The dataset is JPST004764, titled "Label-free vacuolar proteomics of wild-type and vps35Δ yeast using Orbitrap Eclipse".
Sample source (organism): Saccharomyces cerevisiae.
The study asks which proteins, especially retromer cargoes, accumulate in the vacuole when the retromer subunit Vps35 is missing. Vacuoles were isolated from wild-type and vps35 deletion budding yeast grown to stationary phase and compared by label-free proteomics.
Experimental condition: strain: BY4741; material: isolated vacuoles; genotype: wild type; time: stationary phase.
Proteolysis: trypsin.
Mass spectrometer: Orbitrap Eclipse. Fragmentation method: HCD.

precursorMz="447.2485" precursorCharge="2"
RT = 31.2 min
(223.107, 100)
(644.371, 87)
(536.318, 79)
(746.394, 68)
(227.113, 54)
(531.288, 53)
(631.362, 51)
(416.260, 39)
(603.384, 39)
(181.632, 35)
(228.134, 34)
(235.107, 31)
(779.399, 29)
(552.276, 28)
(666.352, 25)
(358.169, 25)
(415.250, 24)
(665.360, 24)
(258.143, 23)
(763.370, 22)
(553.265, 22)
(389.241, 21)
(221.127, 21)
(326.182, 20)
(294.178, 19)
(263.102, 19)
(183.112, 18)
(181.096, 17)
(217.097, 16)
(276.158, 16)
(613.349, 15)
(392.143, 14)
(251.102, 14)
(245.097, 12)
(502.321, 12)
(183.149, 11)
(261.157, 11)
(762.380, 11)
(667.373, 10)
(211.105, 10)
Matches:
* M[Oxidation]PLPLVHA (prob. 80%)
Measured neutral mass: 892.482 Da
Interpreted peaks: 181.096 b2-CH4SO, 217.097 a2, 227.113 y2, 245.097 b2, 294.178 b3-CH4SO, 326.182 y3, 415.250 p-CH4SO++, 536.318 y5, 603.384 b6-CH4SO, 667.373 b6